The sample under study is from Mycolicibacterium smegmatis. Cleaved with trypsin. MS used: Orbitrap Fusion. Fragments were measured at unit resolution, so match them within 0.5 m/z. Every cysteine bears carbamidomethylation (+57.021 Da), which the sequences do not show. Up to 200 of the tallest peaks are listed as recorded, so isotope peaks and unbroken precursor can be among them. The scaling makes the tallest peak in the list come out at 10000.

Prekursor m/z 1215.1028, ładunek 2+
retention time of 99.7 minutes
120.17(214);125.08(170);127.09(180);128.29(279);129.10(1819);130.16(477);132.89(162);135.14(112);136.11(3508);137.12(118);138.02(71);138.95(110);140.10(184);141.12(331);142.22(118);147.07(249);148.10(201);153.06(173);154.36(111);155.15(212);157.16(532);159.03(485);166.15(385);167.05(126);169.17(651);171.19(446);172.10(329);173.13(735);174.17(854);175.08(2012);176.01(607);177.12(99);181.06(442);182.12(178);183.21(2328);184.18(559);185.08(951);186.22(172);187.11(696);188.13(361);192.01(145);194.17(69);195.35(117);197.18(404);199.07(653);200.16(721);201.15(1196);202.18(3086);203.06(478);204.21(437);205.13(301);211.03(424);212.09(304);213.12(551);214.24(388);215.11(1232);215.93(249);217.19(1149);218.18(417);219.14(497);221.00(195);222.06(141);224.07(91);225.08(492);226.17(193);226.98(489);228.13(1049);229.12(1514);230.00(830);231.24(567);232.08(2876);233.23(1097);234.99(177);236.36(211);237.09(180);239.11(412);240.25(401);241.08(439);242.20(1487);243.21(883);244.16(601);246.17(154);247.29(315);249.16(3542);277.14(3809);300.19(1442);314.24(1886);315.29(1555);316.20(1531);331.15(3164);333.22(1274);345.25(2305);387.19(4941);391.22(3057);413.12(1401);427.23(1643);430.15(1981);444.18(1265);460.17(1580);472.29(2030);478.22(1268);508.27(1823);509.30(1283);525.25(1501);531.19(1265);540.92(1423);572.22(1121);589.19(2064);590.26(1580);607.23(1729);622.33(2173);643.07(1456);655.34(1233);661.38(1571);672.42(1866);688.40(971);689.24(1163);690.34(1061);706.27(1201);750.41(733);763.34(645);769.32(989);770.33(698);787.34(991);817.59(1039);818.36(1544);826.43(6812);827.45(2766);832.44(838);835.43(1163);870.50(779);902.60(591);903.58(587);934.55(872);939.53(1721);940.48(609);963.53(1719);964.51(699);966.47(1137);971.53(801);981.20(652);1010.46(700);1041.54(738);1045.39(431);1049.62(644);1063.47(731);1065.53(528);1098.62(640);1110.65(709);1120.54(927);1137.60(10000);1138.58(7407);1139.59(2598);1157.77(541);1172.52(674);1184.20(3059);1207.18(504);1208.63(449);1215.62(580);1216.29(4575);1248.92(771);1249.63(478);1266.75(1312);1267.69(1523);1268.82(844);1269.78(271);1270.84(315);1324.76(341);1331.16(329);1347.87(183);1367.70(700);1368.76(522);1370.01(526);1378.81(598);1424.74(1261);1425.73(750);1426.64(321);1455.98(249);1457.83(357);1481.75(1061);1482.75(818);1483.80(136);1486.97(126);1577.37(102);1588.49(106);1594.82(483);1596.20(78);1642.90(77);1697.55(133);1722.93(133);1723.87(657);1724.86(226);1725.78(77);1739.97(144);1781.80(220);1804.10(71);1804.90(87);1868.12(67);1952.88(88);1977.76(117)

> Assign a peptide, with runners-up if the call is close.
YLNSEVELGGTEPTIGFNYLGR
Estimated probability: 99%

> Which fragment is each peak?
1137.60 = y10+ | 1138.58 = y10+ iso1 | 826.43 = y7+ | 277.14 = b2+ | 249.16 = a2+ | 391.22 = b3+ | 232.08 = y2+ | 827.45 = y7+ iso1 | 345.25 = y3+ | 622.33 = y5+ | 589.19 = b5-H2O+ | 175.08 = y1+ | 508.27 = y4+ | 607.23 = b5+ | 939.53 = y8+ | 460.17 = b4-H2O+ | 818.36 = b7-NH3+ | 1266.75 = y11+ | 478.22 = b4+ | 1424.74 = y13+ | 215.11 = y2-NH3+ | 706.27 = b6+ | 835.43 = b7+ | 689.24 = b6-NH3+ | 1481.75 = y14+ | 769.32 = y6+ | 688.40 = b6-H2O+ | 1120.54 = y10-NH3+ | 1482.75 = y14+ iso1 | 1425.73 = y13+ iso1 | 1367.70 = y12+ | 1723.87 = y16+ | 940.48 = y8+ iso1 | 157.16 = y1-H2O+ | 1368.76 = y12+ iso1 | 1594.82 = y15+ | 1249.63 = y11-NH3+ | 1045.39 = b10-NH3+ | 1724.86 = y16+ iso1 | 120.17 = F immonium

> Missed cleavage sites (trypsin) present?
None were missed.

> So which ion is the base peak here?
The ion y10+ gives the peak at m/z 1137.60; it corresponds to the last 10 residues (PTIGFNYLGR), charge 1+.

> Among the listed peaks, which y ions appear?
y1, y2, y3, y4, y5, y6, y7, y8, y10, y11, y12, y13, y14, y15 and y16.